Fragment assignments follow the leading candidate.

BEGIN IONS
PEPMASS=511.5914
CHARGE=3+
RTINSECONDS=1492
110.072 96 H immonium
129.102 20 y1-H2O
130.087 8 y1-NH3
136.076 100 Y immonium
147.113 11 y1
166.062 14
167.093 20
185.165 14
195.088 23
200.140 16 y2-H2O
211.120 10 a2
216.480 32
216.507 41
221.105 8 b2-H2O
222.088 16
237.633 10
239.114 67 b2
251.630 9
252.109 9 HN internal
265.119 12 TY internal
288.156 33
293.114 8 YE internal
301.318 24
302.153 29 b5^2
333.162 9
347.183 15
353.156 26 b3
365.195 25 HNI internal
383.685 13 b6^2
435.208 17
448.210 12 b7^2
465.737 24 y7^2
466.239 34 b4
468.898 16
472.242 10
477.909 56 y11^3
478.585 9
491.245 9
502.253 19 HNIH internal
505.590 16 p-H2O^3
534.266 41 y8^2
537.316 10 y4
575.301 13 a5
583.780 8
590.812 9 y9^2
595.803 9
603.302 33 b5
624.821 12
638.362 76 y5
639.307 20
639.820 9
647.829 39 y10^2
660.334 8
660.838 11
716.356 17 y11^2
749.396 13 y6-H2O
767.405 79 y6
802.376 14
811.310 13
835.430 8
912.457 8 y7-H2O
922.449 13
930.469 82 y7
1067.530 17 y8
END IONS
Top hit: THNIHYETYRAK, probability 99%
Modifications: none
Chemical formula: C68H101N21O20
Cleavages seen: 9 of 11
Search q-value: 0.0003
Protein: Neuronal-specific septin-3 (Septin3, Q9Z1S5)
Position in protein: 316-327
Protein's organism: Mus musculus
Order taken from the database: Y9-A11

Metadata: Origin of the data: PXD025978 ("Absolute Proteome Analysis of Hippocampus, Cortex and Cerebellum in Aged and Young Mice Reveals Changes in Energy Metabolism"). Species: Mus musculus. Sample details: strain: C57BL/10J; extract: SDS lysate, MED FASP LysC and trypsin digest. Proteins were proteolysed with trypsin. Fragmentation was carried out by HCD, with Q Exactive HF as the instrument.